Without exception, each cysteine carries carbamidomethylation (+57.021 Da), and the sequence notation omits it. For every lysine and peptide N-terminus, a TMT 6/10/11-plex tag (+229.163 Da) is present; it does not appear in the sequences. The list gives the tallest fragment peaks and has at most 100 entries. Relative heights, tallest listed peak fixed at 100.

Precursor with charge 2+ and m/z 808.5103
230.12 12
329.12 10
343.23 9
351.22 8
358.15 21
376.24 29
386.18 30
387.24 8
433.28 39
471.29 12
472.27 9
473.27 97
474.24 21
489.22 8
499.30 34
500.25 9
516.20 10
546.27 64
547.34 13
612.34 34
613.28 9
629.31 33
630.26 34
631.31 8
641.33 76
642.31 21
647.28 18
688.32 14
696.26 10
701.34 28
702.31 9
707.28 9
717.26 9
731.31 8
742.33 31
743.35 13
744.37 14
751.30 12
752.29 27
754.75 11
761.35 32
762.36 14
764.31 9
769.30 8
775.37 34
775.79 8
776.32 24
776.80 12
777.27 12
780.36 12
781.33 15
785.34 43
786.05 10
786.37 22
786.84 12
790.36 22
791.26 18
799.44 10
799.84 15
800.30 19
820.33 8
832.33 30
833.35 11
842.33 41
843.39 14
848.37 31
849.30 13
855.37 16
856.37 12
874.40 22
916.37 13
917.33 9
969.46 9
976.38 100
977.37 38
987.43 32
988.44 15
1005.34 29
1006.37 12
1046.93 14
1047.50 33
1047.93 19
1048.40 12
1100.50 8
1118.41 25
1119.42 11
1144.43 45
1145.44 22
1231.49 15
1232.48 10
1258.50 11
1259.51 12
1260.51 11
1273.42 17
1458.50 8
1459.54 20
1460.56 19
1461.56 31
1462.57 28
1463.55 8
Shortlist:
1. QSALLINGTLK, secure
PTMs: only the fixed ones
Formula: C67[13C]8H132N16[15N]2O20
Mass error: -0.9 ppm
Measured neutral mass: 1615.006 Da
Residues the ladder does not order: S2-A3, G8-T9
Assignments: b4-NH3 = 612.34 | y10++ or y4-NH3 = 630.26 | b4 = 629.31 | y5 = 761.35 | y7 = 987.43 | b5 = 742.33 | y1 = 376.24 | y6 = 874.40 | b1 = 358.15 | y4 = 647.28 | b6 = 855.37 | y7 13C = 988.44 | y5-NH3 = 744.37 | y5 13C = 762.36 | y2-H2O = 471.29 | precursor-H2O++ = 799.44 | b3 = 516.20 | b4-NH3 13C = 613.28 | b7 = 969.46 | y8 = 1100.50 | y2 = 489.22

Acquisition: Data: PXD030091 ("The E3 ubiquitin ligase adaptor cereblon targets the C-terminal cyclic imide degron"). The study's record names Homo sapiens and Bos taurus. Conditions of this sample: strain: MM.1S; material: cells. Proteins were cut into peptides with trypsin. Spectra were acquired by CID fragmentation; the instrument was Orbitrap Fusion Lumos. Expect fragment mass errors of up to 0.5 m/z.